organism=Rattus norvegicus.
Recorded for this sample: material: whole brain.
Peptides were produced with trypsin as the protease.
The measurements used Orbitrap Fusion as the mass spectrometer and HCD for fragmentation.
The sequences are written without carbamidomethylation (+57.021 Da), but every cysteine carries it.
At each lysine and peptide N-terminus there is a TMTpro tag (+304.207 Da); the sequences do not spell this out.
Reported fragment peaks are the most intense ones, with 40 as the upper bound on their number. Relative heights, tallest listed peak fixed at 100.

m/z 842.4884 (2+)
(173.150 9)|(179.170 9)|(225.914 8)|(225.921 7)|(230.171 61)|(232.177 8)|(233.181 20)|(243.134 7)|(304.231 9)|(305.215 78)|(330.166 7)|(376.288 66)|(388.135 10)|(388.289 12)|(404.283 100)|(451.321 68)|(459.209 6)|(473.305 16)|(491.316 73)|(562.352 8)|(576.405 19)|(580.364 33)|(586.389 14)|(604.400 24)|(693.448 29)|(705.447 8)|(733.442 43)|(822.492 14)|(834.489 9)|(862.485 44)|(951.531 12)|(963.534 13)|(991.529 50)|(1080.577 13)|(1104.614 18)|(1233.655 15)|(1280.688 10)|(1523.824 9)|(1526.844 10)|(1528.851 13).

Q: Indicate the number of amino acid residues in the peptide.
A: 9 amino acid residues.

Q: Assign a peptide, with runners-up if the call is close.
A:
* VSIEEELEK	99%

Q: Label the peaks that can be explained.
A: 451.321 y1 | 580.364 y2 | 693.448 y3 | 822.492 y4 | 951.531 y5 | 1080.577 y6 | 1280.688 y8 | 404.283 b1 | 491.316 b2 | 604.400 b3 | 733.442 b4 | 862.485 b5 | 991.529 b6 | 1104.614 b7 | 1233.655 b8 | 562.352 y2-H2O | 473.305 b2-H2O | 586.389 b3-H2O | 376.288 a1 | 576.405 a3 | 705.447 a4 | 834.489 a5 | 963.534 a6 | 243.134 internal-IE | 330.166 internal-SIE | 388.135 internal-EEE | 459.209 internal-SIEE | 305.215 tag ion

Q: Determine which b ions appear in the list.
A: b1, b2, b3, b4, b5, b6, b7 and b8.

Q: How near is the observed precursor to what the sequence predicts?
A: The calculated m/z comes out at 842.4867, for an error of +2.1 ppm.